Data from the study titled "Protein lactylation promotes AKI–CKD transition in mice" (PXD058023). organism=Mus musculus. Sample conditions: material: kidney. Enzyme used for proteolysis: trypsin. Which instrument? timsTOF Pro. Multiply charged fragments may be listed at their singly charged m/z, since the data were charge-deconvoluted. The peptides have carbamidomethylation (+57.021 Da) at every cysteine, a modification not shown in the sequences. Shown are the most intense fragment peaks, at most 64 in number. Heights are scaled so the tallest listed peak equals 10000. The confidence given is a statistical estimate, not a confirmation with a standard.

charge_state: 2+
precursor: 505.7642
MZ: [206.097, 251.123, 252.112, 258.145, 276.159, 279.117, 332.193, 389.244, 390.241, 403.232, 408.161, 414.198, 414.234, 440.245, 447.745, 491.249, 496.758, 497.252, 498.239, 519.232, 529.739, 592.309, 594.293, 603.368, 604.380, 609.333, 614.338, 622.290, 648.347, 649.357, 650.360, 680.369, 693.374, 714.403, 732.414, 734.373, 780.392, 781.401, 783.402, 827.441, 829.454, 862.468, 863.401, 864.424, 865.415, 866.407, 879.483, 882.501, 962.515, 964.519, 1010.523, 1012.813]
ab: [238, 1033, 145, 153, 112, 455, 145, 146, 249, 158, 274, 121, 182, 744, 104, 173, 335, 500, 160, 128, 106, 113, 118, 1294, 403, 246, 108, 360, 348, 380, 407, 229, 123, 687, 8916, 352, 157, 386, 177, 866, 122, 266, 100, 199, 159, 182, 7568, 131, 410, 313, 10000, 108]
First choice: MFEK(+86.04)LEK
Est. probability: 90%
Modifications: hydroxyisobutyrylation on K4 | Precursor error: -1.6 ppm | Explained intensity: 82% | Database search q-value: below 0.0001 | Source protein: Trifunctional enzyme subunit alpha, mitochondrial (Hadha, Q8BMS1) | Location: 126-132 | Taxon: Mus musculus | Neutral mass: 1009.514 Da
Peaks accounted for: 1010.523 is prec, 732.414 is y5, 879.483 is y6, 603.368 is y4, 251.123 is a2, 440.245 is y6 2+, 714.403 is y5-H2O, 497.252 is prec-NH3 2+, 279.117 is b2, 622.290 is b4, 496.758 is prec-H2O 2+, 408.161 is b3, 862.468 is y6-NH3, 864.424 is b6, 491.249 is int FEK(+86.04), 258.145 is y2-H2O, 389.244 is y3, 594.293 is a4, 276.159 is y2